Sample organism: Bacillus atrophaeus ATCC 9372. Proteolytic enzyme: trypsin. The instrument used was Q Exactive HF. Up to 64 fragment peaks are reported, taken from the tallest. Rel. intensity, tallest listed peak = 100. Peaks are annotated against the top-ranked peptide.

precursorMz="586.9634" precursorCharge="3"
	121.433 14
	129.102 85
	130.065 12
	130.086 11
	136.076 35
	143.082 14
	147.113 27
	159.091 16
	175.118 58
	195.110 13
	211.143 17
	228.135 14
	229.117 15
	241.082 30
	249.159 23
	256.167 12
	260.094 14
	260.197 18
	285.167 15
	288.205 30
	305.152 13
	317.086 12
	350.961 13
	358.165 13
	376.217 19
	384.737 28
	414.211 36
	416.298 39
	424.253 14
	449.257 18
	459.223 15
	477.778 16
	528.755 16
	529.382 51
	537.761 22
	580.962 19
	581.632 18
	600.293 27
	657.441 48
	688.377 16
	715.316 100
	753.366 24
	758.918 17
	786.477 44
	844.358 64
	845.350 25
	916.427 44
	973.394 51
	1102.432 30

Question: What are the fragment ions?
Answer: y1 = 175.12, y2 = 288.21, y3 = 416.30, y4 = 529.38, y5 = 657.44, y6 = 786.48, b2 = 285.17, b3 = 414.21, b4 = 600.29, b5 = 715.32, b5^2 = 358.17, b6 = 844.36, b7 = 973.39, b8 = 1102.43, y6-H2O^2 = 384.74, y7-H2O^2 = 449.26, parent-H2O^3 = 580.96, W immonium = 159.09

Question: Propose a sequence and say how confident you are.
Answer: RQEWDEEEQLKLR
Confidence: firm
Other contenders: n/a

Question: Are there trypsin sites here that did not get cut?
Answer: Missed cleavages: 2; C-terminal to R1 and K11.